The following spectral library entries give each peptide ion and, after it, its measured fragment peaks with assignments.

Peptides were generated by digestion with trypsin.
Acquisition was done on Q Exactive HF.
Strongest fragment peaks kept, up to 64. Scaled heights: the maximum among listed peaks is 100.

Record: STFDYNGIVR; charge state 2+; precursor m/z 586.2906
'120.081' '100.0' [Imm-F]
'127.087' '14.5'
'129.102' '58.6'
'130.065' '8.9'
'136.076' '39.8' [Imm-Y]
'143.082' '11.2'
'143.118' '7.0'
'147.112' '6.8'
'155.081' '22.1'
'156.078' '5.6'
'158.093' '4.7' [y(1)-NH3]
'159.092' '11.1'
'161.092' '9.0' [a(2)]
'169.134' '11.3'
'171.077' '5.5' [b(2)-H2O]
'173.129' '9.2'
'175.119' '25.4' [y(1)]
'178.086' '6.2'
'183.150' '6.9'
'184.108' '5.7'
'186.124' '4.6'
'187.108' '6.5'
'187.144' '15.6'
'188.072' '4.9'
'189.087' '7.5' [b(2)]
'199.108' '6.3'
'201.124' '7.5'
'205.097' '9.3'
'207.112' '5.7'
'211.145' '6.1'
'212.102' '14.7'
'213.123' '6.3'
'215.139' '8.8'
'217.098' '5.0'
'218.610' '5.6'
'221.130' '5.6'
'223.107' '36.5'
'226.118' '10.2'
'240.136' '4.9'
'251.103' '8.2'
'263.105' '5.1'
'267.109' '6.2'
'272.171' '6.6'
'274.187' '5.3' [y(2)]
'285.133' '7.3'
'286.142' '5.2'
'299.208' '10.7'
'302.150' '33.8'
'359.170' '28.1'
'382.245' '6.1'
'412.294' '8.5'
'444.291' '7.8' [y(4)]
'488.290' '5.5'
'506.222' '6.3'
'525.378' '6.2'
'558.335' '14.5' [y(5)]
'608.410' '9.0'
'626.422' '7.9'
'721.394' '29.2' [y(6)]
'735.490' '5.3'
'763.484' '12.8'
'836.422' '29.5' [y(7)]
'983.492' '18.7' [y(8)]
'984.482' '10.3'
Est. probability: 99%

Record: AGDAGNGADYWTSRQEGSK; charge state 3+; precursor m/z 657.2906
'127.050' '16.3'
'129.066' '41.9' [b(2)]
'129.102' '60.7' [y(1)-H2O]
'129.638' '8.4'
'130.065' '11.9'
'130.087' '17.7' [y(1)-NH3]
'136.076' '43.4' [Imm-Y]
'144.140' '7.6'
'147.113' '27.1' [y(1)]
'155.081' '13.1'
'159.077' '18.1' [int. DA-CO]
'159.092' '22.4' [Imm-W]
'172.109' '9.6'
'173.129' '12.2'
'175.119' '14.8'
'187.071' '10.7' [int. DA]
'201.123' '11.2'
'212.101' '7.1'
'216.581' '14.2'
'219.112' '12.8'
'226.082' '8.9' [b(3)-H2O]
'229.094' '9.5' [int. GNG]
'229.154' '7.8'
'234.145' '13.4' [y(2)]
'243.109' '14.6' [int. AGN]
'244.093' '100.0' [b(3)]
'245.093' '8.2'
'251.104' '10.6'
'255.108' '16.9'
'264.133' '8.6'
'270.179' '11.1'
'283.104' '14.8'
'287.136' '12.7'
'291.166' '26.9' [y(3)]
'302.804' '17.3'
'333.193' '8.2'
'398.128' '10.6'
'420.212' '10.0' [y(4)]
'679.311' '9.4'
'755.380' '14.2'
'774.382' '12.1' [y(7)-NH3]
'791.391' '13.9' [y(7)]
'892.444' '36.9' [y(8)]
'1078.521' '30.2' [y(9)]
'1137.942' '9.0'
'1356.629' '9.6' [y(11)]
Est. probability: 99%

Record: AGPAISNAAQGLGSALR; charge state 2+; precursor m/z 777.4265
'120.081' '54.0'
'129.102' '59.8'
'130.086' '11.5'
'136.076' '38.7'
'141.102' '27.3'
'143.117' '33.9'
'147.112' '16.3'
'155.081' '18.6'
'156.077' '13.2'
'159.092' '13.1'
'169.096' '45.6'
'169.133' '13.6'
'171.113' '26.0'
'173.128' '11.4'
'175.118' '36.4' [y(1)]
'181.096' '11.7'
'183.148' '13.1'
'185.092' '11.4'
'185.128' '12.1'
'186.124' '18.6'
'187.107' '13.8'
'187.144' '25.5'
'197.129' '13.2'
'199.108' '12.6'
'201.123' '15.9'
'202.083' '19.5'
'213.088' '11.4'
'215.139' '13.6'
'216.958' '13.1'
'226.118' '79.7' [b(3)]
'227.102' '12.6'
'240.134' '15.7'
'241.082' '11.2'
'269.161' '45.1' [a(4)]
'271.103' '11.2'
'285.156' '10.4'
'292.130' '11.0'
'297.156' '61.6' [b(4)]
'305.182' '20.7'
'311.207' '12.5'
'365.219' '13.2'
'366.176' '10.8'
'379.210' '11.7'
'382.246' '19.5'
'404.249' '14.7'
'503.290' '13.5' [y(5)]
'519.276' '14.0'
'647.333' '11.6'
'673.397' '26.3' [y(7)]
'697.279' '12.5'
'726.355' '13.0'
'801.452' '23.4' [y(8)]
'810.402' '13.3'
'867.384' '24.8'
'872.499' '45.4' [y(9)]
'873.488' '20.5'
'879.539' '12.6'
'894.439' '45.4'
'921.544' '15.3'
'943.536' '44.4' [y(10)]
'980.490' '17.3'
'1057.571' '27.5' [y(11)]
'1144.605' '100.0' [y(12)]
'1257.694' '20.1' [y(13)]
Est. probability: 99%

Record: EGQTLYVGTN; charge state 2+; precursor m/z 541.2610
'120.081' '14.3'
'129.066' '12.3'
'129.102' '51.2' [int. VG-CO]
'130.050' '6.1'
'130.086' '9.0'
'131.082' '9.7'
'133.061' '100.0' [y(1)]
'136.076' '59.1' [Imm-Y]
'141.065' '13.0'
'147.113' '8.4'
'157.097' '9.6' [int. VG]
'159.077' '27.8' [a(2)]
'167.081' '7.0'
'169.061' '20.2' [b(2)-H2O]
'169.134' '8.2'
'171.149' '41.4'
'173.128' '6.3'
'175.119' '13.8'
'185.092' '12.3'
'186.087' '21.3' [int. GQ]
'187.144' '47.3' [int. TL-CO]
'197.129' '6.9' [int. TL-H2O]
'199.071' '8.3'
'199.144' '8.9'
'201.123' '7.4'
'204.135' '8.5'
'212.102' '13.0' [int. QT-H2O]
'213.086' '13.5'
'215.139' '22.3' [int. TL]
'216.097' '17.7' [y(2)-H2O]
'217.081' '11.2' [y(2)-NH3]
'226.118' '8.2'
'230.114' '14.8' [int. QT]
'234.107' '19.0' [y(2)]
'235.144' '26.0' [int. YV-CO]
'240.135' '10.4' [int. VGT-H2O]
'249.159' '9.7' [int. LY-CO]
'256.092' '9.6'
'258.144' '14.1' [int. VGT]
'263.138' '13.2' [int. YV]
'269.125' '15.8'
'273.119' '64.0' [y(3)-H2O]
'277.154' '7.0' [int. LY]
'287.134' '8.7' [a(3)]
'291.129' '10.1' [y(3)]
'291.166' '16.8'
'297.120' '23.8' [b(3)-H2O]
'315.129' '8.4' [b(3)]
'363.130' '6.8'
'372.188' '18.0' [y(4)-H2O]
'378.204' '12.5' [int. TLY]
'380.156' '32.9'
'381.145' '8.3'
'398.163' '19.4' [b(4)-H2O]
'421.211' '6.6' [int. YVGT]
'438.233' '10.7'
'465.246' '8.6'
'466.232' '6.6'
'493.240' '7.4'
'511.249' '7.1' [b(5)-H2O]
'535.250' '6.5' [y(5)-H2O]
'553.264' '14.2' [y(5)]
'652.331' '6.3'
'881.434' '10.9'
Est. probability: 99%